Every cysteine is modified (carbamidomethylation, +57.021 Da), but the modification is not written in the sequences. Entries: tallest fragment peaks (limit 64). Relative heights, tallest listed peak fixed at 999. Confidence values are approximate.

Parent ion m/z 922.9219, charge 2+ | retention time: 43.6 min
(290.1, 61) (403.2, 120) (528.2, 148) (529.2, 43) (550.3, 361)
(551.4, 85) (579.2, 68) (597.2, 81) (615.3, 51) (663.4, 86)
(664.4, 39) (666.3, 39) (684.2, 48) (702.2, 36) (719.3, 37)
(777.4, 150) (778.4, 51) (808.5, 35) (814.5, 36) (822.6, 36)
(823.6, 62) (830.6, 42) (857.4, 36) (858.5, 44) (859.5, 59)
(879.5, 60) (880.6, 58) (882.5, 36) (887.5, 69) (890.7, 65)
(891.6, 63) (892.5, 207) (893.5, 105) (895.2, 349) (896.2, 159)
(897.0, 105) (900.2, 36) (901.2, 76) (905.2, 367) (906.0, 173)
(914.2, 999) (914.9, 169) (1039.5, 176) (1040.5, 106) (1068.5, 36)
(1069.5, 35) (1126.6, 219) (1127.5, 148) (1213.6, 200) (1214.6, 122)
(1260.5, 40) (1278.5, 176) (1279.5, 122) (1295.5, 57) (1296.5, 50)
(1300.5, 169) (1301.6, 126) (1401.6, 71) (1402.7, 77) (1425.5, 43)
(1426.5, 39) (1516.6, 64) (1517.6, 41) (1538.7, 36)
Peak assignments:
mz,ion
290.1,y2 +DR
403.2,y3 +I
550.3,y4 +F
663.4,y5 +L
777.4,y6 +N
892.5,y7 +D
1039.5,y8 +F
1126.6,y9 +S
1213.6,y10 +S
1300.5,y11 +S
1401.6,y12 +T
1516.6,y13 +D
823.6,y14^2+ +E
719.3,b7
1068.5,b10 +SFD
1295.5,b12 +NL
528.2,b5-17
615.3,b6-17
702.2,b7-17
1278.5,b12-17
1425.5,b13-17
1538.7,b14-17
914.2,p-18^2+
529.2,b5-17 isotope
551.4,y4 isotope
664.4,y5 isotope
778.4,y6 isotope
893.5,y7 isotope
1040.5,y8 isotope
1127.5,y9 isotope
1214.6,y10 isotope
1279.5,b12-17 isotope
1296.5,b12 isotope
1301.6,y11 isotope
1402.7,y12 isotope
1426.5,b13-17 isotope
1517.6,y13 isotope
Best match: QAEDTSSSFDNLFIDR [almost certain, 99%]
Molecular formula: C78H117N21O31 | Monoisotopic mass: 1843.8224 Da | Precursor error: +3.7 ppm | Matched intensity: 66% | Bonds covered: 13 of 15 | Termini: one end was not made by the enzyme

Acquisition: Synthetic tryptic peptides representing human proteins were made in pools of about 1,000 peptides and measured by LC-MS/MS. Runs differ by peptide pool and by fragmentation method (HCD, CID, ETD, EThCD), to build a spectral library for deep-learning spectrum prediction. Sample conditions: run type: standard; material: synthetic tryptic peptide pool. Acquired on Orbitrap Fusion ETD with CID. Fragment m/z values are accurate only to about 0.5. Source: synthetic peptides.